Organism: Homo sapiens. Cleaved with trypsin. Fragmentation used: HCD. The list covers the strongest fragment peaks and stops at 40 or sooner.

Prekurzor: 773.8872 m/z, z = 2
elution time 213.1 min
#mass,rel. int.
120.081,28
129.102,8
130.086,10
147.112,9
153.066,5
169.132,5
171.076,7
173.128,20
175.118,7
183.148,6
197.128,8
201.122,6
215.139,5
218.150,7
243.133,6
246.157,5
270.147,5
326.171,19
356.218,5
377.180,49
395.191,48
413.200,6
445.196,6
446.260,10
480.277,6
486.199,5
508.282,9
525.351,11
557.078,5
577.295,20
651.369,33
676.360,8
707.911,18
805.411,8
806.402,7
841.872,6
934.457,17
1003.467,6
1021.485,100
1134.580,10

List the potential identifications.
{"(pyro)-QLTSISEEVMDLAK": "near certain, 99%"}

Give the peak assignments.
y1 = 147.112, y2 = 218.150, y4 = 446.260, y5 = 577.295, y6 = 676.360, y7 = 805.411, y8 = 934.457, y9 = 1021.485, y10 = 1134.580, b3 = 326.171, b4 = 413.200, y1-H2O = 129.102, y1-NH3 = 130.086, y2-NH3 = 201.122, y9-H2O = 1003.467, b4-H2O = 395.191, b5-H2O = 508.282, a2 = 197.128, internal LT = 215.139

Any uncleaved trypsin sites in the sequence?
None.

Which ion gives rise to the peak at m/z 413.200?
The signal at m/z 413.200 is annotated b4: the first 4 residues (QLTS), charge 1+.

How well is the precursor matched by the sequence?
By calculation the m/z is 773.8871, which means an error of +0.1 ppm.